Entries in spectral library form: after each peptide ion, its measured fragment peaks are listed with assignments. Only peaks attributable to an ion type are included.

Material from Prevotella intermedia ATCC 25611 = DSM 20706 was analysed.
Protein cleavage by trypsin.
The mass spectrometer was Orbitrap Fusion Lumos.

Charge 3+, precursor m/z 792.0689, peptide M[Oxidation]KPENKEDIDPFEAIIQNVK
120.08: 9 = F immonium
129.10: 47 = y1-H2O
147.11: 16 = y1
212.14: 55 = b2-CH4SO
213.09: 8 = internal DP
217.13: 27 = internal PF-CO
245.13: 28 = internal PF
246.18: 10 = y2
258.13: 14 = b2-H2O
276.14: 49 = b2
360.22: 26 = y3
374.17: 23 = internal PFE
445.21: 20 = internal PFEA
488.28: 37 = y4
489.19: 11 = internal DPFE
494.72: 27 = b8 2+
502.23: 14 = b4
579.83: 34 = y10 2+
601.37: 65 = y5
608.78: 23 = b10 2+
713.31: 13 = internal PENKED
714.45: 43 = y6
730.84: 16 = b12 2+
785.49: 58 = y7
795.36: 13 = b13 2+
830.88: 11 = b14 2+
914.53: 66 = y8
988.44: 18 = b8
1050.04: 35 = y18 2+
1061.60: 35 = y9
1101.53: 17 = b9
1152.55: 21 = b10-CH4SO
1158.65: 100 = y10
1216.55: 45 = b10
1273.68: 29 = y11
1501.79: 14 = y13
Assignment confidence: 0.99

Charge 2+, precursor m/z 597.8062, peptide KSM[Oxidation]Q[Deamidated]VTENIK
86.10: 29 = L/I immonium
87.05: 6 = N immonium
101.11: 10 = a1
129.10: 100 = y1-H2O
130.09: 26 = y1-NH3
147.11: 51 = y1
198.12: 12 = b2-H2O
216.13: 10 = b2
244.09: 8 = internal EN
260.20: 21 = y2
345.14: 9 = internal TEN
374.24: 21 = y3
503.28: 8 = y4
565.81: 98 = prec-CH4SO 2+
588.80: 25 = prec-H2O 2+
589.29: 32 = prec-NH3 2+
591.28: 5 = b5
604.33: 28 = y5
703.40: 23 = y6
803.36: 8 = b7-H2O
814.43: 10 = y7-H2O
821.37: 25 = b7
832.44: 14 = y7
871.42: 13 = b8-CH4SO
915.48: 15 = y8-CH4SO
917.40: 9 = b8-H2O
935.41: 53 = b8
979.47: 14 = y8
1002.51: 46 = y9-CH4SO
1048.50: 25 = b9
1066.51: 43 = y9
Assignment confidence: 0.99